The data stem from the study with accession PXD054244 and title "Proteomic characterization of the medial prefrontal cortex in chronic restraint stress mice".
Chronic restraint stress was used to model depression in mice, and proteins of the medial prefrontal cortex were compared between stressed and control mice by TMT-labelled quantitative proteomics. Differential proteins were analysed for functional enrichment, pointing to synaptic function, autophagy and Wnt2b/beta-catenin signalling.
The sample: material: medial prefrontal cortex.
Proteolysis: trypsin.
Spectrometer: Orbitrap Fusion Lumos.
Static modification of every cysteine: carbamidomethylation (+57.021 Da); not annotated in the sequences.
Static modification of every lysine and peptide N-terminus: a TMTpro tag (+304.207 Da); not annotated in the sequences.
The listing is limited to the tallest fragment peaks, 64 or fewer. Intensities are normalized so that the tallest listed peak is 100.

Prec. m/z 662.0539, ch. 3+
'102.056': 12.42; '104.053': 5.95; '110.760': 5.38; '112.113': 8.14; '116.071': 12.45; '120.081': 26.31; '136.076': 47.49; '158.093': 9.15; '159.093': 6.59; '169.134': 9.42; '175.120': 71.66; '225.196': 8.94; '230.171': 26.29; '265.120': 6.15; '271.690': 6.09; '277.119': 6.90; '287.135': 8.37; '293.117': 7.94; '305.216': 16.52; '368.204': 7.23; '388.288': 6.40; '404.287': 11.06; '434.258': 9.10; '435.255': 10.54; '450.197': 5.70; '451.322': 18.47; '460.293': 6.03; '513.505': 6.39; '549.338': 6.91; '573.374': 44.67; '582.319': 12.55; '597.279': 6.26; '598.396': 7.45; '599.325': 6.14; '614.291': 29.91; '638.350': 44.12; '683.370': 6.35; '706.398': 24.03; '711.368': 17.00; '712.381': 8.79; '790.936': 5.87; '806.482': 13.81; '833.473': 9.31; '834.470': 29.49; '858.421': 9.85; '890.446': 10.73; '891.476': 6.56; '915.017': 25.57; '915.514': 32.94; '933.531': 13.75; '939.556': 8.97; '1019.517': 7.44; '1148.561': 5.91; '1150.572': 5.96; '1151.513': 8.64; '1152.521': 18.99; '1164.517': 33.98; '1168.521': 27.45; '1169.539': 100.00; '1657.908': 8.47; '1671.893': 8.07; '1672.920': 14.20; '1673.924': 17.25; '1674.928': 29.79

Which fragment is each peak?
175.120: y1, 573.374: y5, 706.398: b7 2+, 305.216: intact tag, 102.056: immonium E, 404.287: b1, 158.093: y1-NH3, 1019.517: y9, 460.293: y4, 104.053: immonium M, 1148.561: y10, 790.936: y11 2+

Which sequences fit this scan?
VKEEAMDILTAR
Probability correct: 0.99

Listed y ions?
y1, y4, y5, y9, y10 and y11.

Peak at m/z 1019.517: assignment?
m/z 1019.517 represents y9, namely the last 9 residues (EAMDILTAR), charge 1+.

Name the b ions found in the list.
b1 and b7.